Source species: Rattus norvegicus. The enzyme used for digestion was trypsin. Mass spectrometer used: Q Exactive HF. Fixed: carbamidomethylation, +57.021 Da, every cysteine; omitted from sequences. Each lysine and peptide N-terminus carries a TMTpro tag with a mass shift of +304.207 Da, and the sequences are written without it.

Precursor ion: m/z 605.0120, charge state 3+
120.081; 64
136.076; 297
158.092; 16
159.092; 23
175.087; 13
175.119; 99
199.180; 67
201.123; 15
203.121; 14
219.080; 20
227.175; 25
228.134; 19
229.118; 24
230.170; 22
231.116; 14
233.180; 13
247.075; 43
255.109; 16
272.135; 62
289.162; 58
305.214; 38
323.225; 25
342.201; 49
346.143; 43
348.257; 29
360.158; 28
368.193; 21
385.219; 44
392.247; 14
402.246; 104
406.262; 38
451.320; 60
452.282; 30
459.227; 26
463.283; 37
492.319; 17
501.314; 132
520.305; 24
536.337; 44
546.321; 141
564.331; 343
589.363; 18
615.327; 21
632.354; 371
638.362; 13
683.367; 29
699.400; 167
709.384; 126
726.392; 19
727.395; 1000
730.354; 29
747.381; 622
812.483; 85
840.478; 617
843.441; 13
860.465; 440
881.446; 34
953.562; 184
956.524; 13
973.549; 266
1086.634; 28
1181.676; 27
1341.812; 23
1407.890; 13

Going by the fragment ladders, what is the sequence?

Precursor m/z 605.0120 at 3+ works out to 1812.014 Da neutral mass.

The y ladder begins at 19.018 (water plus a proton) and is read from the C-terminus:
y1 175.119: +156.101 = R
y2 289.162: +114.043 = N
y3 402.246: +113.084 = L/I
y4 501.314: +99.068 = V
y5 632.354: +131.040 = M
y6 747.381: +115.027 = D
y7 860.465: +113.084 = L/I
y8 973.549: +113.084 = L/I
y9 1086.634: +113.085 = L/I
Delta (MH+ - last y): 726.39 = an unresolved gap

b ladder from the N-terminus, baseline proton = 1.007:
b1 406.262: +405.255 = T with the terminal +304.21
b2 463.283: +57.021 = G
b3 564.331: +101.048 = T
b4 727.395: +163.064 = Y
b5 840.478: +113.083 = L/I
b6 953.562: +113.084 = L/I
b8 1181.676: +228.114 = possibly D + L/I, or E + V

The peptide comes out as TGTYILIDMVLNR, calculated mass 1812.014 Da. The steps do not tell L from I, so the letters chosen there are not shown by the ladders.

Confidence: secure
Ions assigned: imm Y at 136.076, y1-NH3 at 158.092, y1 at 175.119, IL-CO internal at 199.180, ID-CO internal at 201.123, MV-CO internal at 203.121, DM-CO internal at 219.080, IL internal at 227.175, LN internal at 228.134, ID internal at 229.118, MV internal at 231.116, DM internal at 247.075, y2-NH3 at 272.135, y2 at 289.162, cleaved tag at 305.214, LID internal at 342.201, DMV internal at 346.143, IDM internal at 360.158, y3-NH3 at 385.219, y3 at 402.246, b1 at 406.262, IDMV internal at 459.227, b2 at 463.283, y4 at 501.314, a3 at 536.337, b3-H2O at 546.321, b3 at 564.331, y5-NH3 at 615.327, y5 at 632.354, a4 at 699.400, b4-H2O at 709.384, b4 at 727.395, y6-NH3 at 730.354, y6 at 747.381, a5 at 812.483, b5 at 840.478, y7-NH3 at 843.441, y7 at 860.465, b6 at 953.562, y8-NH3 at 956.524, y8 at 973.549, y9 at 1086.634, b8 at 1181.676